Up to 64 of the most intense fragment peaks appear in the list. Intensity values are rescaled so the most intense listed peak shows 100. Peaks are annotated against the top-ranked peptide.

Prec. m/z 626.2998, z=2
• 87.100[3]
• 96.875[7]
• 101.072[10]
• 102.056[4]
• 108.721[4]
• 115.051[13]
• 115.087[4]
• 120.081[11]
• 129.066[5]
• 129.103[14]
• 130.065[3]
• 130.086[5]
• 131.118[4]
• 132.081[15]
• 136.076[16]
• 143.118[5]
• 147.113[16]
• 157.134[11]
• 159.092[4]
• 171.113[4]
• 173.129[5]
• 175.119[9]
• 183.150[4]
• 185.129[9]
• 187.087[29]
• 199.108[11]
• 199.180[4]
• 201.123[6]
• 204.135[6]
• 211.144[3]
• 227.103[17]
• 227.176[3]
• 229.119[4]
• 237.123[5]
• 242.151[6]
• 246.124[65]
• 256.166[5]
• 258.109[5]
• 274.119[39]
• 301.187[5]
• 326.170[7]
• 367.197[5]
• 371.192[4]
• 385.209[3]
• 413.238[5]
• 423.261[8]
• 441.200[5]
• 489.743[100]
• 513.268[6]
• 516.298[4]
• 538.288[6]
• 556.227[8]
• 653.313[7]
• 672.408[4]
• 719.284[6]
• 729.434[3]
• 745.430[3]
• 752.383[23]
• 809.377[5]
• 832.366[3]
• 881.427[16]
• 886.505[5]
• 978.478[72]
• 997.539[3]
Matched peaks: 102.056: imm E; 129.103: y1-H2O+; 130.086: y1-NH3+; 136.076: imm Y; 147.113: y1+; 159.092: imm W; 199.108: internal PE-CO; 201.123: internal EV-CO; 227.103: internal PE; 229.119: internal EV; 246.124: a2+; 274.119: b2+; 326.170: internal PEV; 423.261: y3+; 441.200: internal PEVD; 489.743: y8++; 538.288: y4+; 556.227: internal PEVDD; 653.313: y5+; 719.284: internal PEVDDY; 752.383: y6+; 881.427: y7+; 978.478: y8+
Candidates, best first: {"SWPEVDDYLK": "very strong"}
Modified residues: none | Calculated mass: 1250.5819 Da | Matched intensity: 65% | Cleavages seen: 7 of 9 | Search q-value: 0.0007 | Residues the ladder does not order: S1-W2, Y8-L9

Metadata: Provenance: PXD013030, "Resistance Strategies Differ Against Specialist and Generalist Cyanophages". Recorded for this sample: organism: Synechococcus; treatment: cyanophage infection. For digestion, trypsin was used. Spectra were recorded on Q Exactive using HCD fragmentation.